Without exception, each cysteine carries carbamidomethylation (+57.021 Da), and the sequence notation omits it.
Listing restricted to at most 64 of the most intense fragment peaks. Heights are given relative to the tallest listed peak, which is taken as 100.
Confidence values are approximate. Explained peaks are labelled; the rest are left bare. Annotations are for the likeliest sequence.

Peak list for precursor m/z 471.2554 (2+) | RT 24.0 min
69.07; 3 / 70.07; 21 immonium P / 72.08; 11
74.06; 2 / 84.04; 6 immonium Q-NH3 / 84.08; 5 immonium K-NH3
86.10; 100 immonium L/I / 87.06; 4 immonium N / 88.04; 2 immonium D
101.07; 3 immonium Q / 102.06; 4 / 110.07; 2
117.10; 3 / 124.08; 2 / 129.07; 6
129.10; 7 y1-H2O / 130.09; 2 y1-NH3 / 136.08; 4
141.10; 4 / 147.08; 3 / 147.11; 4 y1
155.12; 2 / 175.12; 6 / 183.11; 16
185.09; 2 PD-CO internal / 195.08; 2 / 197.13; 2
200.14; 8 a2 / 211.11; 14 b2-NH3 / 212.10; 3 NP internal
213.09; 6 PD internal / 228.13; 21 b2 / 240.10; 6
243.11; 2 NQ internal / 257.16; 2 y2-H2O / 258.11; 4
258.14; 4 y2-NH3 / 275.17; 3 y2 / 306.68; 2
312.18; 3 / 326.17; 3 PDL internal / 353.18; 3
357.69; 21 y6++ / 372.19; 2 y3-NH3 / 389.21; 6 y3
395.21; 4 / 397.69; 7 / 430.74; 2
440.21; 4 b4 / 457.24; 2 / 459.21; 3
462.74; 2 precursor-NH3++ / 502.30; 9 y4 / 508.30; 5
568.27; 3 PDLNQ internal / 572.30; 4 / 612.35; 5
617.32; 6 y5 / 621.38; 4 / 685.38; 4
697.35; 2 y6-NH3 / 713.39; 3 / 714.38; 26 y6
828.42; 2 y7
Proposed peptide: INPDLNQK
Probability correct: 0.99
Next best: n/a
Modifications: none; Formula: C40H68N12O14; Monoisotopic mass: 940.4978 Da; Intensity explained: 70%; Bonds covered: 7 of 7; From protein: mitogen-activated protein kinase kinase (MAP2K6, A0A671YP87); Residues: 227-234; Organism: Sparus aurata; Measured neutral mass: 940.496 Da

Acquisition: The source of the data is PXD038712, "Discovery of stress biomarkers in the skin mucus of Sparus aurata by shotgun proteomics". Species of origin: Sparus aurata. The digesting enzyme was trypsin. Spectrometer: Q Exactive.